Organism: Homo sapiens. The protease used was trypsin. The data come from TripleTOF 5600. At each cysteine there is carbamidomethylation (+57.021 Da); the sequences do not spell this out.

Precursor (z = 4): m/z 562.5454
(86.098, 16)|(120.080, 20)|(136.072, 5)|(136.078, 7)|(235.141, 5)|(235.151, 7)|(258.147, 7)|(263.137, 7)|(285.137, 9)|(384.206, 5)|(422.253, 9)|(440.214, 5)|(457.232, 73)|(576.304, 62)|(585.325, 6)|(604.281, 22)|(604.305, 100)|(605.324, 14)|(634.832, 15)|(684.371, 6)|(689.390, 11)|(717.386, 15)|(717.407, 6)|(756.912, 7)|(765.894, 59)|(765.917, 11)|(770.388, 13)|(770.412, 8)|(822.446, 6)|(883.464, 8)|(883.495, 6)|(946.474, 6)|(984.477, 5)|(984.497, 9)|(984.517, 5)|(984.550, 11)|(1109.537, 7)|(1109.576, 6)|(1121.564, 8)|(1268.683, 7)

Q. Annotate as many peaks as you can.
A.
770.388,y6
883.464,y7
984.517,y8
1121.564,y9
634.832,y10 2+
684.371,y11 2+
765.894,y12 2+
822.446,y13 2+
457.232,b3
604.305,b4
717.386,b5
258.147,y2-NH3
1109.576,b8-NH3
576.304,a4
689.390,a5
285.137,internal FH
384.206,internal VFH
86.098,immonium L/I
120.080,immonium F
136.078,immonium Y

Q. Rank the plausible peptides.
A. RWNFIYVFHTLGQYFQK
Assignment confidence: confident
Close rivals: none found

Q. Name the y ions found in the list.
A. y6, y7, y8, y9, y10, y11, y12 and y13.

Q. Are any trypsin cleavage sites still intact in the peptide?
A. The sequence shows 1: after R1.